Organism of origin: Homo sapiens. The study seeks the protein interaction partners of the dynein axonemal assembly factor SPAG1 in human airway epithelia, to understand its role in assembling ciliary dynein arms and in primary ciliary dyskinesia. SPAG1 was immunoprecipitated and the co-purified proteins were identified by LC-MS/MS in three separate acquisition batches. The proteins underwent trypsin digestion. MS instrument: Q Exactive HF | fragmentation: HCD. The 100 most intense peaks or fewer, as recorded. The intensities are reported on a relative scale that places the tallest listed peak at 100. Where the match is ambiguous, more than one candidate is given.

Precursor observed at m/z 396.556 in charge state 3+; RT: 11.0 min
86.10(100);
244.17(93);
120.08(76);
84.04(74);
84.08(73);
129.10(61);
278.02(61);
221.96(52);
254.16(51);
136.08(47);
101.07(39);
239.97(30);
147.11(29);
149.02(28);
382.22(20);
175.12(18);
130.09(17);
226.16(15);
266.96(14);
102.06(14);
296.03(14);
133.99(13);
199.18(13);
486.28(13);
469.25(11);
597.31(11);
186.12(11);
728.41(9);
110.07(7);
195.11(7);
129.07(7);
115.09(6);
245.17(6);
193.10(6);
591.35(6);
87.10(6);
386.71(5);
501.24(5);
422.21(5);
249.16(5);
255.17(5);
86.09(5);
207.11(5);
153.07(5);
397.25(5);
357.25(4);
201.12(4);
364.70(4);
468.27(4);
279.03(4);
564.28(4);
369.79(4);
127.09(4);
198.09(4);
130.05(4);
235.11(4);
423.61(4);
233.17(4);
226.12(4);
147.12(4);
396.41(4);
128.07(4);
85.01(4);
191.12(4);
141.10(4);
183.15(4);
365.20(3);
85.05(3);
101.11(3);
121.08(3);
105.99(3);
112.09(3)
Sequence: RPQSQAYIPK
Conf.: 0.99
Next best: n/a
Modifications: none | Species: Homo sapiens | Observed mass: 1186.646 Da
Peak annotations: 84.04 immonium Q-NH3, 84.08 immonium K-NH3, 85.05 immonium Q-NH3 13C, 86.10 immonium L/I, 87.10 immonium L/I 13C, 101.07 immonium Q, 101.11 immonium K, 112.09 immonium R-NH3, 129.10 y_1-H2O, 130.09 y_1-NH3, 136.08 immonium Y, 147.11 y_1, 226.12 b_4-H2O++, 226.16 y_2-H2O, 244.17 y_2, 245.17 y_2 13C, 254.16 b_2, 255.17 b_2 13C, 357.25 y_3, 365.20 b_3-NH3, 382.22 b_3, 469.25 b_4, 591.35 y_5, 597.31 b_5